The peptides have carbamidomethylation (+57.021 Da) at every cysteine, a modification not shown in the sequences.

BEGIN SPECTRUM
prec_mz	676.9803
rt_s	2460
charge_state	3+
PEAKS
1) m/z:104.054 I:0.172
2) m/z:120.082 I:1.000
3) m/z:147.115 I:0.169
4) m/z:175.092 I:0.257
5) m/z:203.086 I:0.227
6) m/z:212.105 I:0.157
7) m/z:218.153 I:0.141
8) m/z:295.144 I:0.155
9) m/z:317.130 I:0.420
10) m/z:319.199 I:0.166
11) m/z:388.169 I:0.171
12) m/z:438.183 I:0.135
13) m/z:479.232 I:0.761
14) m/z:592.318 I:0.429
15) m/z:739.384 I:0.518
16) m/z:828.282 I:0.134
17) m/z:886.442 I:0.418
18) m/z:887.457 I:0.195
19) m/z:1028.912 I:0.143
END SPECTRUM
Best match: MANAGPNTNGSQFFICTAK (confident, 99%)
Modifications: only the fixed ones; Elemental formula: C86H133N25O28S2; Calculated mass: 2027.9193 Da; Matched intensity: 80%; Measured neutral mass: 2027.919 Da
Fragment annotation:
147.115	y1
218.153	y2
319.199	y3
479.232	y4
592.318	y5
739.384	y6
203.086	b2
317.130	b3
388.169	b4
175.092	a2
212.105	int. PN
104.054	M immonium
120.082	F immonium

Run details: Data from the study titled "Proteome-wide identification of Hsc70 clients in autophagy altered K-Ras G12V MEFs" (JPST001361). Material from Mus musculus was analysed. Sample conditions: strain: mouse embryonic fibroblasts, K-Ras G12V; material: cells; extract: Hsc70 co-immunoprecipitation. The digest was prepared with trypsin. Mass spectrometer: Q Exactive.